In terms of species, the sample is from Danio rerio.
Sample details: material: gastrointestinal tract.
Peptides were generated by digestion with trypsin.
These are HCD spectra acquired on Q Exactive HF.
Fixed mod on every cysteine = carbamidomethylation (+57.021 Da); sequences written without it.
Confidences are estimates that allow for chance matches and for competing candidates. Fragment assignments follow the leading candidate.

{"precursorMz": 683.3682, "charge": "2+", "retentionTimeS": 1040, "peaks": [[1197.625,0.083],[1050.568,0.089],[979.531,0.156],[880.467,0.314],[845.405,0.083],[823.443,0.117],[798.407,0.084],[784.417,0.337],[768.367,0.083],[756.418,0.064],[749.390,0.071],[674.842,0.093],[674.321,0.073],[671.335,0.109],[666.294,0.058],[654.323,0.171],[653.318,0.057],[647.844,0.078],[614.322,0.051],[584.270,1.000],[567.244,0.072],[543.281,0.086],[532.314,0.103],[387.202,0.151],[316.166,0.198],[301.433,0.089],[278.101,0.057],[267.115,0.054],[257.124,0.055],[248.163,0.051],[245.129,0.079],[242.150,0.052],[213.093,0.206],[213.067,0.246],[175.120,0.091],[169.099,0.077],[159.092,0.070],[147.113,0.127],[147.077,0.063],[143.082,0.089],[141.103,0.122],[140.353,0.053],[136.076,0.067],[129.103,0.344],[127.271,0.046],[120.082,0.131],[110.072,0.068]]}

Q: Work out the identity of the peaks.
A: 147.113 y1 +K, 248.163 y2 +T, 532.314 y5 +GVQ, 823.443 y8 +PGH, 880.467 y9 +G, 979.531 y10 +V, 1050.568 y11 +A, 1197.625 y12 +F, 647.844 y13^2 +P, 169.099 b2 +AP, 316.166 b3 +F, 387.202 b4 +A, 129.103 y1-18, 141.103 a2, 674.842 precursor-17^2, 110.072 immonium H, 120.082 immonium F

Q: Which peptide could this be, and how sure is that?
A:
1) APFAVGPGHGVQTK: almost certain, 99%

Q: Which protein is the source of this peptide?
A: Sialidase 3 (Membrane sialidase), tandem duplicate 3 isoform X1 (neu3.3, A0AC58I963), residues 178 to 191.